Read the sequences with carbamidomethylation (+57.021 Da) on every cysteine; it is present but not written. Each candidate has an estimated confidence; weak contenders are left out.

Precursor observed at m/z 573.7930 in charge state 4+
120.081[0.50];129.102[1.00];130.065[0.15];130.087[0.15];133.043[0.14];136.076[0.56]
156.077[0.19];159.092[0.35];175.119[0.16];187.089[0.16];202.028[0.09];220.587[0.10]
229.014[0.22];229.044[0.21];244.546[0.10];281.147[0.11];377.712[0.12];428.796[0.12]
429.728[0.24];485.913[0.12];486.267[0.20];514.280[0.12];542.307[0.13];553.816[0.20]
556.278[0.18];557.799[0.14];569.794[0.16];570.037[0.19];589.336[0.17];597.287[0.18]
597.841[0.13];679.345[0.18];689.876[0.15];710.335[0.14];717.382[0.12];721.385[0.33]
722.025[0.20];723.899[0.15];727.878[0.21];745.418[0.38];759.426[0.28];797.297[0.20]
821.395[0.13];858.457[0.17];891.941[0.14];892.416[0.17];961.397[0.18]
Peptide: KTYRGMTPGEAEIHFLENAK
Confidence in the match: probable, 90%
Modifications: none | Elemental formula: C101H158N28O31S | Calculated mass: 2291.1369 Da | Precursor error: +2.6 ppm | Share of listed intensity explained: 42% | Backbone bonds with an ion: 6 of 19 | Source protein: Band 4.1-like protein 1 (EPB41L1, Q9H4G0) | Protein positions: 259-278 | Organism: Homo sapiens | Order not shown by the fragments: T2-T7, G9-E12, F15-K20
Ion assignments:
y6: 721.39
y7: 858.46
y7²⁺: 429.73
y8²⁺: 486.27
y12²⁺: 679.35
y13²⁺: 727.88
y19³⁺: 722.03
y1-H2O: 129.10
y1-NH3: 130.09
b7-NH3: 821.40
int. PGEAEI: 597.29
imm F: 120.08
imm Y: 136.08

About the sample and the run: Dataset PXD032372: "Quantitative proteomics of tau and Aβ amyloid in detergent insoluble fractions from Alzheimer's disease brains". The sample was prepared from Homo sapiens. The sample: material: frontal cortex; clinical group: Alzheimer's disease. Proteins were subjected to digestion with Lys-N. Fragmentation was carried out by HCD, with Orbitrap Eclipse as the instrument.